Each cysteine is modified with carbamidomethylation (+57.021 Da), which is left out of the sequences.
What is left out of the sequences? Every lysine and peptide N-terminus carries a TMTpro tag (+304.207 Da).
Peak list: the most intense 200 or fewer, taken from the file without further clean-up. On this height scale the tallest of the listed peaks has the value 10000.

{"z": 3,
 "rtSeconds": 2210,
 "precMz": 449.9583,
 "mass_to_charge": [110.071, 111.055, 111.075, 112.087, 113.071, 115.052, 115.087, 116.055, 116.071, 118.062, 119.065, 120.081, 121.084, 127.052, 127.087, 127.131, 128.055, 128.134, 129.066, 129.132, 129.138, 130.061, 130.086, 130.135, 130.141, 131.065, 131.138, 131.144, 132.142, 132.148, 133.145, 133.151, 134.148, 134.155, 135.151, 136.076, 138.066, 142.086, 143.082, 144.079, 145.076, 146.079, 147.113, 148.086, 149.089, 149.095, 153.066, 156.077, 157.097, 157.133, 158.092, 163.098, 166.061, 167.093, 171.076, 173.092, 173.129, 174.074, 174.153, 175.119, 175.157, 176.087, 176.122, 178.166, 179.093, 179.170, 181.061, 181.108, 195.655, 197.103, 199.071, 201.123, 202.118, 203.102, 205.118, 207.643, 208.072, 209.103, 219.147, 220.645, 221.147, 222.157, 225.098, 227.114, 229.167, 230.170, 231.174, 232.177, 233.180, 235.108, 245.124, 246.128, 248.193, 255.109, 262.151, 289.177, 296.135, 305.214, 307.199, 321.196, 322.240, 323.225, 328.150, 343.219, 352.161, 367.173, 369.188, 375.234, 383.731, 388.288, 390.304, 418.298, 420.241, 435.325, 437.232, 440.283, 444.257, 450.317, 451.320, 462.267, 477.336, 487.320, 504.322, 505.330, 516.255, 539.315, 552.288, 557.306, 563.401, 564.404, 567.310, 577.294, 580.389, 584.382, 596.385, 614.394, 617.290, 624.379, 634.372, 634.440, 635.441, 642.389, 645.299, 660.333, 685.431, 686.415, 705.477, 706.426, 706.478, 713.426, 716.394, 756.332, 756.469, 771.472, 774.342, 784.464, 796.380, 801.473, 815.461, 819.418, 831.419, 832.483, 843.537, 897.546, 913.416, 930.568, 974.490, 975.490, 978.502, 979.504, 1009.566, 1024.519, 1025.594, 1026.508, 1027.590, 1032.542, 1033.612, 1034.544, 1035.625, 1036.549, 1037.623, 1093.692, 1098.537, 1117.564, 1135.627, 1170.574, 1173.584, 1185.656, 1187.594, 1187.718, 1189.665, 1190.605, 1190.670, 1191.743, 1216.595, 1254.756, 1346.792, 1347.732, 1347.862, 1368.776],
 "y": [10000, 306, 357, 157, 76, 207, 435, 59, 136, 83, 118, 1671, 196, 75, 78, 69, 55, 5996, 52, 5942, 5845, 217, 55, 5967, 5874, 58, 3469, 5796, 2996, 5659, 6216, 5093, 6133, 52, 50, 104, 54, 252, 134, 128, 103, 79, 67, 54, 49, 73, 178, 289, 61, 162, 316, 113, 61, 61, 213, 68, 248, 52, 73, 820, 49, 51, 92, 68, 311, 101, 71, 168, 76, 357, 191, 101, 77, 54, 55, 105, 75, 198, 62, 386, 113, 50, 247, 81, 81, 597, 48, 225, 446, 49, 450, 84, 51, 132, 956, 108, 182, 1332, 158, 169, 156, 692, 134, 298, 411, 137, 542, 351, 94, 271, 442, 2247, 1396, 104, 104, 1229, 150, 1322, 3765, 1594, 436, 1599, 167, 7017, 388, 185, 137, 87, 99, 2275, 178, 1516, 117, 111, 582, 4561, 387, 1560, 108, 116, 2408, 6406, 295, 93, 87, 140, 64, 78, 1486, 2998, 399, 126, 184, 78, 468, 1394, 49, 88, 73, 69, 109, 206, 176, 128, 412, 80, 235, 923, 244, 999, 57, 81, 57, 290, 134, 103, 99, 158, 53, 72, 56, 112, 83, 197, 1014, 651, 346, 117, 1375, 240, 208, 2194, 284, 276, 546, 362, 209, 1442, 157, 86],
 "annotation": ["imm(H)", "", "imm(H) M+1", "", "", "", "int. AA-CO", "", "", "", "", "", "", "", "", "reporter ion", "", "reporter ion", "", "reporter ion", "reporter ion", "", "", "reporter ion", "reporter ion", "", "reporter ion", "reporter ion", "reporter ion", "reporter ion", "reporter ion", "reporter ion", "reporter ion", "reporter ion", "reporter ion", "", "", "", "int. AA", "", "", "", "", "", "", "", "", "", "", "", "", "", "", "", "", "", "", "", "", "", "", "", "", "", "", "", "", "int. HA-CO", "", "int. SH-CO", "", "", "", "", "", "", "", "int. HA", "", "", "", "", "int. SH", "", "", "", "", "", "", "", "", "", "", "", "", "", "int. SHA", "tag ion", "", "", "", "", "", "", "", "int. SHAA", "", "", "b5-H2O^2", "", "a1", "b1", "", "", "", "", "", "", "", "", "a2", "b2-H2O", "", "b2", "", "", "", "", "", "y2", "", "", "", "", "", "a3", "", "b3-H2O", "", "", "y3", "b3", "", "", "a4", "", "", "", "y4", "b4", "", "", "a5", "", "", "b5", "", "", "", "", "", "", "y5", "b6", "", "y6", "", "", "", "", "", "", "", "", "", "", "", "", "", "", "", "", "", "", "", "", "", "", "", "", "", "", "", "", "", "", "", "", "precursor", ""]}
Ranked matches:
  LSHAALK, 0.99
Formula: C49[13C]14H108N12[15N]4O15; Calculated monoisotopic mass: 1346.8531 Da; Precursor error: -0.0 ppm; Explained intensity: 71%; Bonds covered: 6 of 6; Measured neutral mass: 1346.853 Da

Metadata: The sample under study is from Rattus norvegicus. The sample: material: hippocampus; time: aged (70 weeks old at start); tmt mix: ethanol gavage and water gavage rats; fraction: 15. Enzyme used for proteolysis: trypsin. Run on Q Exactive HF.